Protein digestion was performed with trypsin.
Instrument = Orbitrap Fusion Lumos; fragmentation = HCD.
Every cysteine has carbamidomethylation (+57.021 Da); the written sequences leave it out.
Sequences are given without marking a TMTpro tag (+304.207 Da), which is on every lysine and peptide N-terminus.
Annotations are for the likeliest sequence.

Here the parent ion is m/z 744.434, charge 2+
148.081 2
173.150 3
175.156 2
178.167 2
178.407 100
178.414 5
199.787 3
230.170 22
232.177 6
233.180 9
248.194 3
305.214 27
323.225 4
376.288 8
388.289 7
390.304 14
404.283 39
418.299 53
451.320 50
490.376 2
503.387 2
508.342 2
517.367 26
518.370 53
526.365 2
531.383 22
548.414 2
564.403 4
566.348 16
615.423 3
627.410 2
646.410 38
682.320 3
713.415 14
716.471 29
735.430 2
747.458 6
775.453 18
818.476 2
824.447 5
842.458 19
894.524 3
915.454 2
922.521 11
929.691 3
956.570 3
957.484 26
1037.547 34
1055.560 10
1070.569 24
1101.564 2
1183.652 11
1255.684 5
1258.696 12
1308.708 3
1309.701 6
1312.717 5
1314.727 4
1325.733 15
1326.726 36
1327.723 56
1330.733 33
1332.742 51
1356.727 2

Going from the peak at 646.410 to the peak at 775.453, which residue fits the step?
Spacing 129.043 -> glutamate (E), residue mass 129.043.

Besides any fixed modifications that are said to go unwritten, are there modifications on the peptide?
Nope.

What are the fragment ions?
* 305.214 = cleaved tag
* 390.304 = a1
* 418.299 = b1
* 451.320 = y1
* 503.387 = a2
* 531.383 = b2
* 566.348 = y2
* 646.410 = b3
* 713.415 = y3
* 735.430 = parent-H2O++
* 747.458 = a4
* 775.453 = b4
* 824.447 = y4-H2O
* 842.458 = y4
* 894.524 = a5
* 922.521 = b5
* 957.484 = y5
* 1037.547 = b6
* 1070.569 = y6

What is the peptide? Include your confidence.
LIDEFDK
Estimated confidence: very high, 99%

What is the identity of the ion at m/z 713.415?
That's y3 at m/z 713.415, in other words the last 3 residues (FDK), charge 1+.